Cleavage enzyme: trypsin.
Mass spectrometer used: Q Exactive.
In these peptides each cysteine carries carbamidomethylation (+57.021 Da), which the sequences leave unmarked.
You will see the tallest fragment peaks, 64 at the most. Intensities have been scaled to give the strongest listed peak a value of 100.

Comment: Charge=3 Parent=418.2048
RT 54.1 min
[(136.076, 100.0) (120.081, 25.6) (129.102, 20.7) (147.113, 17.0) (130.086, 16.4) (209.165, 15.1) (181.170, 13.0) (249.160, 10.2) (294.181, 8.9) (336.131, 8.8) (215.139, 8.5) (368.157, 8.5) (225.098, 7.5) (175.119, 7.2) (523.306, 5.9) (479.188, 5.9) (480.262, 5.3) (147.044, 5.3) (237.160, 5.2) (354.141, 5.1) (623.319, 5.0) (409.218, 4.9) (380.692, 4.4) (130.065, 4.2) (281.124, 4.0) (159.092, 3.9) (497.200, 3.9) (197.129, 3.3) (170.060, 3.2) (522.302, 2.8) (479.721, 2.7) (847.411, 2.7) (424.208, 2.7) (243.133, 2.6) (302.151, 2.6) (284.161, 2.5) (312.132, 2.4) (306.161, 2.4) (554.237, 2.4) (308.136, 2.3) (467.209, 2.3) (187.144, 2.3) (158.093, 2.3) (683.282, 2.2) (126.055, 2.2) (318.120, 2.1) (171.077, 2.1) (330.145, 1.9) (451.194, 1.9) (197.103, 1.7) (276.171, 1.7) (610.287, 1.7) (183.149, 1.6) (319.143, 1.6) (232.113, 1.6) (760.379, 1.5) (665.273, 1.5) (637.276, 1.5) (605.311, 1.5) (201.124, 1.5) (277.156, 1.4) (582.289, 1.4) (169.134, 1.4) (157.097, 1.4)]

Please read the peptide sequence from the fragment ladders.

The uncharged mass of the precursor at m/z 418.2048 (3+) is 1251.593 Da.

y series, C-terminal residue first, counted from water plus a proton (19.018):
y1 147.113: +128.095 = K
y2 294.181: +147.068 = F
y3 480.262: +186.081 = W
y4 623.319: +143.057 = E(+14.02)
y5 760.379: +137.060 = H
y6 847.411: +87.032 = S
What remains between the final y ion and the whole peptide (MH+)? 405.19 = a stretch of undetermined residues

Result: [405.19 Da]SHE(+14.02)WFK, incomplete where a mass is shown.

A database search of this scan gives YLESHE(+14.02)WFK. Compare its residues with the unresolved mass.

- YLE: calculated 405.190, observed 405.19
The peptide's calculated mass is 1251.592 Da.

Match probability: 90%
Assigned peaks:
Imm-Y 136.076
Imm-F 120.081
y1-H2O 129.102
y1 147.113
y1-NH3 130.086
a2 249.160
y2 294.181
internal ESH-H2O 336.131
internal LE-CO 215.139
internal SHE(+14.02) 368.157
internal SH 225.098
y3 480.262
internal ESH 354.141
y4 623.319
y5++ 380.692
internal HE(+14.02) 281.124
Imm-W 159.092
internal ESHE(+14.02) 497.200
y7-H2O++ 479.721
y6 847.411
y6++ 424.208
internal LE 243.133
internal E(+14.02)W-CO 302.151
internal E(+14.02)W-H2O 312.132
internal SHE(+14.02)W 554.237
internal E(+14.02)W 330.145
internal SH-CO 197.103
y2-H2O 276.171
y5 760.379
y4-H2O 605.311
b2 277.156